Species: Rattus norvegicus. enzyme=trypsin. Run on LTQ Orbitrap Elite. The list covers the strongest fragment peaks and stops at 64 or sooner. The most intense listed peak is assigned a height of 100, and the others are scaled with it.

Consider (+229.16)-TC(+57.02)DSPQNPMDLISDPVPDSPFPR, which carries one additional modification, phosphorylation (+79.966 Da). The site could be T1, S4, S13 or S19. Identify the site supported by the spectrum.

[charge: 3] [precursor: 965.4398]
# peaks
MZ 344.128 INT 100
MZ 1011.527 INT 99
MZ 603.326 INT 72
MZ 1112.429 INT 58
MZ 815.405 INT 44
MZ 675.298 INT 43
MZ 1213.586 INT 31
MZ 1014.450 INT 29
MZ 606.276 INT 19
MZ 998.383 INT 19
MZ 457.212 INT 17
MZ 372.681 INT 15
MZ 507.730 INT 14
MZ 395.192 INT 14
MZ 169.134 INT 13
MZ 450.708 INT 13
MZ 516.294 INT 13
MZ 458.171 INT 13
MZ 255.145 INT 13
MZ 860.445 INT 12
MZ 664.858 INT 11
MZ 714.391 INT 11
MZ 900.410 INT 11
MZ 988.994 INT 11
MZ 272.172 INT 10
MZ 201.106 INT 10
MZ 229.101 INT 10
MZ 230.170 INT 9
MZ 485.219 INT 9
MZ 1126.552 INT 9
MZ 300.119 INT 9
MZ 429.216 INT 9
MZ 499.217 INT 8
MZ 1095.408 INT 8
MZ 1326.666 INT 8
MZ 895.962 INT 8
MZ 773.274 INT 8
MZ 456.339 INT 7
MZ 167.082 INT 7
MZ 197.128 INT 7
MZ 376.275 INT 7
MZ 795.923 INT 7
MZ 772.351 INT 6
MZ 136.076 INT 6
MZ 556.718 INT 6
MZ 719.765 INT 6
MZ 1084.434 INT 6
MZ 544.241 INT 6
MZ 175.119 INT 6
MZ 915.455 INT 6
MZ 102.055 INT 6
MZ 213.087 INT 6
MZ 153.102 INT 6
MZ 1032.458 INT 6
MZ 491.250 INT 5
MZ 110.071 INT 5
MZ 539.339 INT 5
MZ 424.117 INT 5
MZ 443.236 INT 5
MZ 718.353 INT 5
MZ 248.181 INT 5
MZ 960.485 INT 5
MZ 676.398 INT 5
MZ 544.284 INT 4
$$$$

Checked against b2 at 491.250 and b3 at 606.276: S4 fits, no fit for T1. Agreement with b6 at 998.383, b7 at 1112.429 and y11 at 1213.586 is found for S4 but not for S13. When tested against y5 at 603.326, y9 at 1011.527 and b7 at 1112.429, the placement at S4 holds and the placement at S19 does not. S4 carries the modification: (+229.16)-TC(+57.02)DS(+79.97)PQNPMDLISDPVPDSPFPR.

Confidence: 0.99
Matched peaks:
int PV-CO 169.134
y1 175.119
int PV 197.128
int PM-CO 201.106
int DP 213.087
int PM 229.101
cleaved tag 230.170
y2-NH3 255.145
y2 272.172
int SDP 300.119
int PMD 344.128
int SPFP 429.216
int PMDL 457.212
int NPMD 458.171
b2 491.250
y4 516.294
int PDSPF 544.241
y5 603.326
b3 606.276
b4-H3PO4 675.298
y6 718.353
b5-H3PO4 772.351
b4 773.274
y7 815.405
b6-H3PO4 900.410
b6 998.383
y9 1011.527
b7-H3PO4 1014.450
a7 1084.434
b7-NH3 1095.408
b7 1112.429
y10 1126.552
y11 1213.586
y12 1326.666